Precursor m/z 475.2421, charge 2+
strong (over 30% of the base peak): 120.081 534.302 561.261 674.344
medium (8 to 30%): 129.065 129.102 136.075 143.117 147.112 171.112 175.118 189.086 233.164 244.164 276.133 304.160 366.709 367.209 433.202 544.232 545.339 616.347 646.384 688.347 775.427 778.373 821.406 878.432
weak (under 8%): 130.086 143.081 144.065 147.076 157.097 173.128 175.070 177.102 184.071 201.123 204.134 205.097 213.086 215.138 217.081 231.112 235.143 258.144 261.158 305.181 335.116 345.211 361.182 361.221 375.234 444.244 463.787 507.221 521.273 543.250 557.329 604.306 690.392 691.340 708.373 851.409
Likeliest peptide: AGFIQEER (secure, 99%)
Modified residues: none; Chemical formula: C41H64N12O14; Backbone bonds with an ion: 7 of 7; Observed mass: 948.470 Da
Fragment annotation: imm(F) = 120.081 | b2 = 129.065 | y1 = 175.118 | int. GF-CO = 177.102 | int. GF = 205.097 | int. FI-CO = 233.164 | int. FI = 261.158 | b3 = 276.133 | y2 = 304.160 | y3 = 433.202 | y4-H2O = 543.250 | y4-NH3 = 544.232 | y4 = 561.261 | y5 = 674.344 | y6 = 821.406 | y7 = 878.432

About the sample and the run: The sample was prepared from Arabidopsis thaliana. Sample details: strain: Col-0; extract: anti-YFP co-immunoprecipitate. Digestion: trypsin. Which instrument? Q Exactive. Charge deconvolution was applied to those fragments whose charge was readable.